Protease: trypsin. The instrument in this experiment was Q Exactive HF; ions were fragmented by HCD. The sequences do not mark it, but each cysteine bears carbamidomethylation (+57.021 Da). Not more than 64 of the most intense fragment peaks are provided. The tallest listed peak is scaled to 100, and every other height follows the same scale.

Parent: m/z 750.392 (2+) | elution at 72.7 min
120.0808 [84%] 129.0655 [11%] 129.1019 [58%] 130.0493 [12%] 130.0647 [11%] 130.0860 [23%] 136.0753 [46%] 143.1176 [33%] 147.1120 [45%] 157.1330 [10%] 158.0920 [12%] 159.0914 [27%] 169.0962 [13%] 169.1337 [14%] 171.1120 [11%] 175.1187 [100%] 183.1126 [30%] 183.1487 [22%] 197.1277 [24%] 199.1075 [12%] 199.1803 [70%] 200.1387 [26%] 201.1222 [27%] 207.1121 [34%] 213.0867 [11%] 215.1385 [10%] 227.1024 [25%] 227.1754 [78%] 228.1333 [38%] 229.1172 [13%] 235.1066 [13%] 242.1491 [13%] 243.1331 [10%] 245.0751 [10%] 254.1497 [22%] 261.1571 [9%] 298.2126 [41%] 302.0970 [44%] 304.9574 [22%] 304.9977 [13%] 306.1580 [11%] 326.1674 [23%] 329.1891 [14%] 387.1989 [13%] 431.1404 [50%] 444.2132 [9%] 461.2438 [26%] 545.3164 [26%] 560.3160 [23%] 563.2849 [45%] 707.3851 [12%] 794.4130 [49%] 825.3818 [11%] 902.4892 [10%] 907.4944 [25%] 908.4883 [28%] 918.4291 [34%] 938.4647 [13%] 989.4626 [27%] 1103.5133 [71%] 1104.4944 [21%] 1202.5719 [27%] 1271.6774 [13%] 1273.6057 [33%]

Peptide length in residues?
It contains 13 residues.

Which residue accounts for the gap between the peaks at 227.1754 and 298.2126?
It works out to 71.0372, which fits alanine (A) (residue mass 71.0371).

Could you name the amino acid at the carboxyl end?
Arginine (R).

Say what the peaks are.
175.12 (y1 +R); 545.32 (y4 +AWL); 918.43 (y7 +EED); 989.46 (y8 +A); 1103.51 (y9 +N); 1202.57 (y10 +V); 1273.61 (y11 +A); 227.18 (b2 +LL); 298.21 (b3 +A); 158.09 (y1-NH3); 199.18 (a2); 159.09 (imm. W)

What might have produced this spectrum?
LLAVNAEEDAWLR
Estimated confidence: 0.99

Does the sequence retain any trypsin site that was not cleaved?
Zero.

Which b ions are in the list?
b2 and b3.

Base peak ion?
That peak, m/z 175.1187, is y1: the last residue (R), charge 1+.